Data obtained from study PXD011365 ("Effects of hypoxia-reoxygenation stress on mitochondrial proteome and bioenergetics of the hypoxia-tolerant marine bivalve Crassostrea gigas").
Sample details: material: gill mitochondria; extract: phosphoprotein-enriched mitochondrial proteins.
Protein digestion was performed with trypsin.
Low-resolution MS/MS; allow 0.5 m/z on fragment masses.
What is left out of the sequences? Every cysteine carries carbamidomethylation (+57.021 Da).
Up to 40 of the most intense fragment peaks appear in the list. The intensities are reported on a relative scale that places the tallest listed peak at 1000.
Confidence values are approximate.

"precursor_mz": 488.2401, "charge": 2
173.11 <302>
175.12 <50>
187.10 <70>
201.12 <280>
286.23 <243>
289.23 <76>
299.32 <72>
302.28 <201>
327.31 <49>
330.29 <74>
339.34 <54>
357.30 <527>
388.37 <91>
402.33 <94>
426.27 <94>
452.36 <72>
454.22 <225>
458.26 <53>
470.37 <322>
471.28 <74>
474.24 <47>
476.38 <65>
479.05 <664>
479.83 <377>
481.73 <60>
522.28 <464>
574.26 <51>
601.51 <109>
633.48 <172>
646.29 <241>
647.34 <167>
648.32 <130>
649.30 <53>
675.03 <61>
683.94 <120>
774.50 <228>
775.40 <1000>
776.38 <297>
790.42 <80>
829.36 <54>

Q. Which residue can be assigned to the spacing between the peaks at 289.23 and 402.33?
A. Taking the difference yields 113.10, in agreement with leucine or isoleucine (L/I), residue mass 113.08.

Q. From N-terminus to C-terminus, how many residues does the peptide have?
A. Residues: 8.

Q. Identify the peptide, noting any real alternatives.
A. SIEDEINR
Certainty: firm
Lower-ranked matches: none found

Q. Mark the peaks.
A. y1+ at 175.12 | y2+ at 289.23 | y3+ at 402.33 | y5+ at 646.29 | y6+ at 775.40 | y6++ at 388.37 | b2+ at 201.12 | b3+ at 330.29 | b5+ at 574.26 | a2+ at 173.11 | a3+ at 302.28 | precursor-H2O++ at 479.05 | y6+ M+1 at 776.38